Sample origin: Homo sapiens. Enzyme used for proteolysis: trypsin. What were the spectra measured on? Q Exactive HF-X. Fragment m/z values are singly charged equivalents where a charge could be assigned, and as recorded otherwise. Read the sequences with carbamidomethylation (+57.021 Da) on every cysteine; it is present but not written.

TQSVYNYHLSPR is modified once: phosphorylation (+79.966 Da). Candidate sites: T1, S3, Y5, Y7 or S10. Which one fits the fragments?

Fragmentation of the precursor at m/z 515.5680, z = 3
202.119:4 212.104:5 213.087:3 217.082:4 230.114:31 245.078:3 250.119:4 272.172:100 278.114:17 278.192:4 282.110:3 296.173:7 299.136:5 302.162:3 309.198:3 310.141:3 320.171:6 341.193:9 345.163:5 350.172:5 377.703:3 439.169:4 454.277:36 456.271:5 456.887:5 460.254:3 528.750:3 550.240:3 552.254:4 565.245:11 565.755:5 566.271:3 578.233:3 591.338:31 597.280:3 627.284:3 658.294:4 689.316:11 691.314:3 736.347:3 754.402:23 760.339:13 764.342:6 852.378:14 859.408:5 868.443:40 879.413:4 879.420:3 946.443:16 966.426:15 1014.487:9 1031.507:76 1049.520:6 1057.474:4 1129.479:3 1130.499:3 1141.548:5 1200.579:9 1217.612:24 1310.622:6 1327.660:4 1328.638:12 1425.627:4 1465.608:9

The modification is assigned to S10: TQSVYNYHLS[Phospho]PR. y5++ at 345.163, y3 at 439.169 and y5 at 689.316 can be matched with the modification on S10, but not with it on Y7. y5 at 689.316, y6 at 852.378 and y7 at 966.426 can be explained by S10 but not by Y5. With the modification on S10 there is a fit to y8++ at 565.245, y6 at 852.378 and y7 at 966.426; with it on S3 there is not.

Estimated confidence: 0.99
Marked peaks: 202.119 is a2, 212.104 is b2-H2O, 213.087 is b2-NH3, 230.114 is b2, 250.119 is int. YN-CO, 272.172 is y2, 278.114 is int. YN, 296.173 is y5-H3PO4++, 299.136 is b3-H2O, 341.193 is y3-H3PO4, 345.163 is y5++, 350.172 is int. SVY, 377.703 is y6-H3PO4++, 439.169 is y3, 454.277 is y4-H3PO4, 552.254 is y4, 565.245 is y8++, 578.233 is int. YNYH, 591.338 is y5-H3PO4, 658.294 is y10++, 689.316 is y5, 754.402 is y6-H3PO4, 852.378 is y6, 868.443 is y7-H3PO4, 966.426 is y7, 1031.507 is y8-H3PO4, 1129.479 is y8, 1217.612 is y10-H3PO4, 1425.627 is y11-H2O